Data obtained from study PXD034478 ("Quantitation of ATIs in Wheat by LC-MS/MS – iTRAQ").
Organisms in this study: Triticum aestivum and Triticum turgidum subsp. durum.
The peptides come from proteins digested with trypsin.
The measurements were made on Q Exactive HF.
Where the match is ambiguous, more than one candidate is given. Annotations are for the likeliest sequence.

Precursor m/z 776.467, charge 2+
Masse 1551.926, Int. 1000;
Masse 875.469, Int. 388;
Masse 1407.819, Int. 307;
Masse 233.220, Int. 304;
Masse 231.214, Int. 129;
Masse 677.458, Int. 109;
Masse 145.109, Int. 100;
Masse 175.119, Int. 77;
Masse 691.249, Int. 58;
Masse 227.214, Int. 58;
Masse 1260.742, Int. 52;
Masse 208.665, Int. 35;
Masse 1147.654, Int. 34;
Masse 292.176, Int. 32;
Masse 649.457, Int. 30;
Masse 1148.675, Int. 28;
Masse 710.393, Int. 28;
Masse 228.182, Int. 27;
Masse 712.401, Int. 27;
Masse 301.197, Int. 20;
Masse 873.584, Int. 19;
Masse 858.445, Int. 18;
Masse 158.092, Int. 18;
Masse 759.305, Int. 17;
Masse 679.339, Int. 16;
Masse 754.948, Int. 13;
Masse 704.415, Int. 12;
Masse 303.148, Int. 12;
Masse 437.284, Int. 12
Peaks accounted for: y_1 at 175.119; y_5 at 679.339; y_7 at 875.469; y_8 at 1147.654; y_9 at 1260.742; b_1 at 292.176; b_3 at 677.458; b_5 at 873.584; y_1-NH3 at 158.092; y_7-NH3 at 858.445; a_3 at 649.457; precursor at 1551.926; whole tag at 145.109
Potential peptides:
- (itraq4)-FLK(itraq4)PVFTQQR, 99%
Formula: C68[13C]6H118N18[15N]2O16 | Theoretical neutral mass: 1550.9177 Da | Intensity explained: 64% | Cleavages seen: 5 of 9 | Observed mass: 1550.919 Da | Residues whose order the peaks leave open: P4-V5, F6-Q9